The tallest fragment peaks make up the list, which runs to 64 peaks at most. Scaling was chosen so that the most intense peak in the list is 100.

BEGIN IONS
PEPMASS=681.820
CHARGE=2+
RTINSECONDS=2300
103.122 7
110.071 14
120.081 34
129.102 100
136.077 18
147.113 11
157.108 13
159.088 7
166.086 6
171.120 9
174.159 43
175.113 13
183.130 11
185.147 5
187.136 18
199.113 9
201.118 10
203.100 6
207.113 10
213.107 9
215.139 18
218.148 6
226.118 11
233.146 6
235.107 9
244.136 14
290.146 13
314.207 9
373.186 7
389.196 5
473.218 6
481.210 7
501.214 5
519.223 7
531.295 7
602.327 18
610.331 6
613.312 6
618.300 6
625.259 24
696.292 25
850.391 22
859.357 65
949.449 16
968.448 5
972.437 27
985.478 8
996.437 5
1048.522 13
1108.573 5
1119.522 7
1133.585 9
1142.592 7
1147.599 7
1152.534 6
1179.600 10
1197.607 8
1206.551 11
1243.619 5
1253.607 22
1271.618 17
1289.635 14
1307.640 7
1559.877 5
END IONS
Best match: GVSFIYAGYDDR (confidence 90%); GVSFLYAGYDDR (confidence 10%)
Modified residues: none; Calculated monoisotopic mass: 1361.6252 Da; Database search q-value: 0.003; Termini: one end was not made by the enzyme; Stretches of unproven order: G1-V2, G8-D10, D11-R12
Ions assigned, taking the likeliest candidate:
290.146,y2
625.259,y5
696.292,y6
859.357,y7
972.437,y8
1119.522,y9
1206.551,y10
157.108,y1-H2O
226.118,b3-H2O
373.186,b4-H2O
129.102,a2
120.081,immonium F
136.077,immonium Y

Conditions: Proteolysis was carried out with trypsin.